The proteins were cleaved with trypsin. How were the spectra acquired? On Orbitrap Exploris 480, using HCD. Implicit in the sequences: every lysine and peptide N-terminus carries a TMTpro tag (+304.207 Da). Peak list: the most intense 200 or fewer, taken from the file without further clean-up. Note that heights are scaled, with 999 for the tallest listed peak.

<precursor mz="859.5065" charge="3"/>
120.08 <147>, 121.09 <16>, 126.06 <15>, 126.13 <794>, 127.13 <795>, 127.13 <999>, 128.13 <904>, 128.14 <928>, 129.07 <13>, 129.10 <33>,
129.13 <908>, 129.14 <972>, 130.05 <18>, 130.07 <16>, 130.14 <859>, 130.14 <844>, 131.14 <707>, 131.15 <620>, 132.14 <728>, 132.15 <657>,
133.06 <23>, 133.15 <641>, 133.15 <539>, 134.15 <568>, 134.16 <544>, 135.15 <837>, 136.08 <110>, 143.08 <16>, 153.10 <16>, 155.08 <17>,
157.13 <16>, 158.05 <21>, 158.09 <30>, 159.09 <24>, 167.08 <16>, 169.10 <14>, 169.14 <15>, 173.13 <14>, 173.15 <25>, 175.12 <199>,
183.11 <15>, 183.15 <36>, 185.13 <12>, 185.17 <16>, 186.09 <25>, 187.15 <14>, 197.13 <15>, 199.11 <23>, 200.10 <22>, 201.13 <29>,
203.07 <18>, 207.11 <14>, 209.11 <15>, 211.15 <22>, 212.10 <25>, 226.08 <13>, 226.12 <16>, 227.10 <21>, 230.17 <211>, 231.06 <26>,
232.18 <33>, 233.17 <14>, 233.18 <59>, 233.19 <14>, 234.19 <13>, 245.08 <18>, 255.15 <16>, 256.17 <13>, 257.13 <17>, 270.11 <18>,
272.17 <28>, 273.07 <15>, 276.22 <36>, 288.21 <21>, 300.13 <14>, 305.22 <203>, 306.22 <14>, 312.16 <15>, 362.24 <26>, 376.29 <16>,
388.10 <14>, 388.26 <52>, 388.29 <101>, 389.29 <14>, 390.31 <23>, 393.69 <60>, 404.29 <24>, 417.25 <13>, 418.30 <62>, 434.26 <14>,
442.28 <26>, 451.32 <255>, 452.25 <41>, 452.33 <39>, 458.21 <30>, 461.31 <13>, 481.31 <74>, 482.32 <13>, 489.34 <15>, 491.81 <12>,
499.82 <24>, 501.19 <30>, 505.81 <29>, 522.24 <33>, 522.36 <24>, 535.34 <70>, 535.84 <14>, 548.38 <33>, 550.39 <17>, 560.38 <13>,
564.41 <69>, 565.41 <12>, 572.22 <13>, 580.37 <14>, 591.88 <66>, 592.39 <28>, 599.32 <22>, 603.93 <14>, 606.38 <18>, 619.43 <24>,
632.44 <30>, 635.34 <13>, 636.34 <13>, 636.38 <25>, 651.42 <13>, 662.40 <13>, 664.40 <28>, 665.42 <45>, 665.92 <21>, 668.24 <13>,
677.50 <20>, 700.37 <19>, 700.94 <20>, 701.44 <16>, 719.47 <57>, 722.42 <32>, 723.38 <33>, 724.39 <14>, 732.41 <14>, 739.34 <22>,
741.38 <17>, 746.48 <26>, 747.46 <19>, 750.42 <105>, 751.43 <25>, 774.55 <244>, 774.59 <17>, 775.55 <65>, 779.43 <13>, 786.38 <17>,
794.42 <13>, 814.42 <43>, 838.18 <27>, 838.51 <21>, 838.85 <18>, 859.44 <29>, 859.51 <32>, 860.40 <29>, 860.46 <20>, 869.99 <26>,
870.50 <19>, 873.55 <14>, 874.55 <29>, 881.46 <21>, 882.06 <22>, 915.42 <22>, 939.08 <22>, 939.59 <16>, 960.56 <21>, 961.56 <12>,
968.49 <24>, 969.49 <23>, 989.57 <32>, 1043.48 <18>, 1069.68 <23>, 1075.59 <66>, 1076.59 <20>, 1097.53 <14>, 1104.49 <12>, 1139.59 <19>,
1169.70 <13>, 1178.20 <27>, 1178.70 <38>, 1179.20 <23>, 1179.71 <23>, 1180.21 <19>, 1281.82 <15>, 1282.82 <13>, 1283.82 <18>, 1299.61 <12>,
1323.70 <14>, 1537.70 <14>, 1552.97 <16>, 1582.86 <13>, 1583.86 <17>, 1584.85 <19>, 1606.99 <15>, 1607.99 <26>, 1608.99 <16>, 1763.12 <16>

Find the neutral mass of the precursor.
The m/z less the proton mass (1.00728), all multiplied by 3, is 2575.498 Da.

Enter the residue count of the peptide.
Residues: 15.

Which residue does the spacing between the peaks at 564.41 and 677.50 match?
The difference is 113.09, which corresponds to leucine or isoleucine (L/I), residue mass 113.08.

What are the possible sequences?
M(ox)FTNPLDSSGKPLLK
Certainty: 90%

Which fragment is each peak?
120.08: immonium F
121.09: immonium F M+1
126.13: tag reporter
127.13: tag reporter
127.13: tag reporter
128.13: tag reporter
128.14: tag reporter
129.13: tag reporter
129.14: tag reporter
130.14: tag reporter
130.14: tag reporter
131.14: tag reporter
131.15: tag reporter
132.14: tag reporter
132.15: tag reporter
133.15: tag reporter
133.15: tag reporter
134.15: tag reporter
134.16: tag reporter
135.15: tag reporter
305.22: whole tag
306.22: whole tag M+1
451.32: y_1
452.25: b_1
452.33: y_1 M+1
564.41: y_2
565.41: y_2 M+1
599.32: b_2
603.93: y_5(2+)
632.44: y_6(2+)
636.38: b_3-64
664.40: internal SSGK
677.50: y_3
700.37: b_3
719.47: y_8(2+)
750.42: b_4-64
751.43: b_4-64 M+1
774.55: y_4
775.55: y_4 M+1
814.42: b_4
838.18: precursor-64(3+)
838.51: precursor-64(3+) M+1
838.85: precursor-64(3+) M+2
859.51: precursor(3+)
873.55: y_11-17(2+)
882.06: y_11(2+)
939.08: y_12(2+)
939.59: y_12(2+) M+1
960.56: b_6-64
961.56: b_6-64 M+1
1075.59: b_7-64
1076.59: b_7-64 M+1
1139.59: b_7
1552.97: y_9
1763.12: y_11

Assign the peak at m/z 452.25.
At m/z 452.25: b_1, corresponding to the first residue (M), charge 1+.

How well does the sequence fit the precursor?
A theoretical m/z of 859.5028 puts the error at +4.3 ppm.

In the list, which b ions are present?
b1, b2, b3, b4 and b7.